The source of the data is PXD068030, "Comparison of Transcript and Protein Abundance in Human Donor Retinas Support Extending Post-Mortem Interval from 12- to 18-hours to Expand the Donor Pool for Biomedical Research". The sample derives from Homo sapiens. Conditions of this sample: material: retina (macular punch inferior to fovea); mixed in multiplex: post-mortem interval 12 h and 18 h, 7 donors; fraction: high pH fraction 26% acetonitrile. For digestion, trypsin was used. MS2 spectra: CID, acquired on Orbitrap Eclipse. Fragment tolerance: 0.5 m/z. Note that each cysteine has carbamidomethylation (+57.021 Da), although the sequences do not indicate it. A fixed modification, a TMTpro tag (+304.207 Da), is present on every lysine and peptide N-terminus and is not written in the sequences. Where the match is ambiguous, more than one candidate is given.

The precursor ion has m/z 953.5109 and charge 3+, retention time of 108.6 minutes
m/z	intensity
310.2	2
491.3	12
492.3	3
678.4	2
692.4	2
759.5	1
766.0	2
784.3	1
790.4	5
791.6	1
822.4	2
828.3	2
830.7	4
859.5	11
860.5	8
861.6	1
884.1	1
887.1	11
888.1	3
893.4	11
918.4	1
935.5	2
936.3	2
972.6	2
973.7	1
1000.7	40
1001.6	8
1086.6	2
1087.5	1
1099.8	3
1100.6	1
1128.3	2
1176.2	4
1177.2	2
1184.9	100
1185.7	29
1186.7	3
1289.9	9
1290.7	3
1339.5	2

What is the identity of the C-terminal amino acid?
Tyrosine, symbol Y.

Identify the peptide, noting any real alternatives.
  HLEGLSEEAIM(ox)ELNLPTGIPIVY, 98%

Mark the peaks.
491.3 y4; 859.5 y8; 830.7 b12^2; 887.1 b13^2; 1000.7 b15^2; 1099.8 b17^2; 1128.3 b18^2; 1184.9 b19^2; 1289.9 b21^2; 492.3 y4 iso1

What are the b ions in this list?
b12, b13, b15, b17, b18, b19 and b21.

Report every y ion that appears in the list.
y4 and y8.

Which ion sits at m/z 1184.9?
m/z 1184.9 is b19^2: the first 19 residues (HLEGLSEEAIMELNLPTGI), charge 2+.

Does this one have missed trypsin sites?
There are none.